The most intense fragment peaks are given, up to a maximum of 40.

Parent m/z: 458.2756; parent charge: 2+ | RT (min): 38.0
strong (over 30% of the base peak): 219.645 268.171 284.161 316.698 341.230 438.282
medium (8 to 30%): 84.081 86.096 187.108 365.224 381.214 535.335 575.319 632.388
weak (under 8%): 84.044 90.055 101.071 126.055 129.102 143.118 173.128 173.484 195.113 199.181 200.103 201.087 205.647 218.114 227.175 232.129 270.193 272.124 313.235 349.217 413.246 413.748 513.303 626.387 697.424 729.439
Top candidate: RLAPPPPPA
Posterior probability: 99%
Close rivals: nothing close
Calculated monoisotopic mass: 914.5338 Da
Intensity explained: 82%
Measured neutral mass: 914.537 Da
Peak labels: 341.230 [b3], 316.698 [b6^2], 268.171 [b5^2], 438.282 [b4], 219.645 [b4^2], 284.161 [y3], 365.224 [b7^2], 632.388 [b6], 86.096 [immonium L/I], 187.108 [y2], 535.335 [b5], 381.214 [y4], 575.319 [y6], 413.748 [b8^2], 313.235 [a3], 270.193 [b2], 90.055 [y1], 195.113 [int. PP], 729.439 [b7]

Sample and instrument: This sample is of Homo sapiens origin. The sample: run type: fraction series; strain: SK-N-MC expressing HLA-A*02:01; material: cells; health: Ewing sarcoma; treatment: interferon gamma; dose: 100 IU/mL; time: 24 h; extract: HLA class I peptides (bb7.2 immunoprecipitation); fraction: 1. The peptides were not produced by a protease digestion step. Measured on Orbitrap Fusion (HCD).